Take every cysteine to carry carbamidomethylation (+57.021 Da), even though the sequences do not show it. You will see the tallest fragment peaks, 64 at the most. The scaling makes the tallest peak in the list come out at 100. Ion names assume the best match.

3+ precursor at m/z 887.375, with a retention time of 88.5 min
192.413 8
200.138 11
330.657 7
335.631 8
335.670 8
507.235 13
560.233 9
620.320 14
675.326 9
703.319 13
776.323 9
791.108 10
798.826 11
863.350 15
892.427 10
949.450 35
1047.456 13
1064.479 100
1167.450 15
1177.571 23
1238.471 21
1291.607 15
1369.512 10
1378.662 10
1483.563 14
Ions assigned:
507.235 → y4
620.320 → y5 +L
892.427 → y8 +GNT
949.450 → y9 +G
1064.479 → y10 +N[Deamidated]
1177.571 → y11 +I
1291.607 → y12 +N
703.319 → b6
863.350 → b7 +C
1238.471 → b11
1369.512 → b12 +M
1483.563 → b13 +N
798.826 → b14(2+) +I
1047.456 → y10-NH3
675.326 → a6
Interpretation: SCREGICGSCAMNIN[Deamidated]GGNTLACTR
Confidence: fairly high
Close rivals: none in contention
Theoretical neutral mass: 2659.1029 Da
Share of listed intensity explained: 77%
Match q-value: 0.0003
Observed mass: 2659.103 Da

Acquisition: Organisms in this study: Homo sapiens and Mus musculus. The peptides come from proteins digested with trypsin. Acquisition instrument: Q Exactive.